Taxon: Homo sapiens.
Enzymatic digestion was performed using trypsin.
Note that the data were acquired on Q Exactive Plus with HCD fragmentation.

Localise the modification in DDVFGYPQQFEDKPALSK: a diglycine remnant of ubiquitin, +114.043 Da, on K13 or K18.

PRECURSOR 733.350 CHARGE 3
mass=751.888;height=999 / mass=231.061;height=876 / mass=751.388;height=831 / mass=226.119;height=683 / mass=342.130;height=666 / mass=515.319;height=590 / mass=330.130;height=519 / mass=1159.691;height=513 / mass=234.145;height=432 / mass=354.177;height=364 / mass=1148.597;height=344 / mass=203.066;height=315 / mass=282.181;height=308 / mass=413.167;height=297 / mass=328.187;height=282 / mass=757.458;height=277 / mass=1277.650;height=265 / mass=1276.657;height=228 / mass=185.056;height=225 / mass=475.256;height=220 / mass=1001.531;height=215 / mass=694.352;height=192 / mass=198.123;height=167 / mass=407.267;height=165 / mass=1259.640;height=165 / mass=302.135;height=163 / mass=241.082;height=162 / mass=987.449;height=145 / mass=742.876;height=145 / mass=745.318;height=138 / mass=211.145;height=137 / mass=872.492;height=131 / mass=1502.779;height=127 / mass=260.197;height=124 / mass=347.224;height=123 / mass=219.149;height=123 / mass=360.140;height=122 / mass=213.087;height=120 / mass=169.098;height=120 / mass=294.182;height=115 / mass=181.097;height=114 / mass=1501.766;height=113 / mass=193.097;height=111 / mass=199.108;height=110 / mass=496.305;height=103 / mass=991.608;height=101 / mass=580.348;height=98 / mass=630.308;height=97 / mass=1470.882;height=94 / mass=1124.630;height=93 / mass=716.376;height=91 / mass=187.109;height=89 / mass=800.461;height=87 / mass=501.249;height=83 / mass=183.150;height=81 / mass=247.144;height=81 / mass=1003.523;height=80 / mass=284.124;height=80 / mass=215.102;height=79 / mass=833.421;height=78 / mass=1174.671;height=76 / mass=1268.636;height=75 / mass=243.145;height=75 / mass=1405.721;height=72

K13 fits y2 at 234.145 and y5 at 515.319; the alternative, K18, fails to. The site is K13, that is, DDVFGYPQQFEDK(+114.04)PALSK.

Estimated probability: 0.99
Ion assignments: y2 234.15, y5 515.32, y6 757.46, y7 872.49, y8 1001.53, y9 1148.60, y10 1276.66, y12 1501.77, y12^2 751.39, b2 231.06, b3 330.13, y10-17 1259.64, y11-17^2 694.35, y12-17^2 742.88, a2 203.07, a3 302.14, internal PA 169.10, internal DV-28 187.11, internal PQ-28 198.12, internal DV 215.10, internal VF-28 219.15, internal PQ 226.12, internal VF 247.14, internal PAL 282.18, internal PQQ 354.18, internal PQQF 501.25, internal PQQFED 745.32, y12^2+i 751.89, y10+i 1277.65, y12+i 1502.78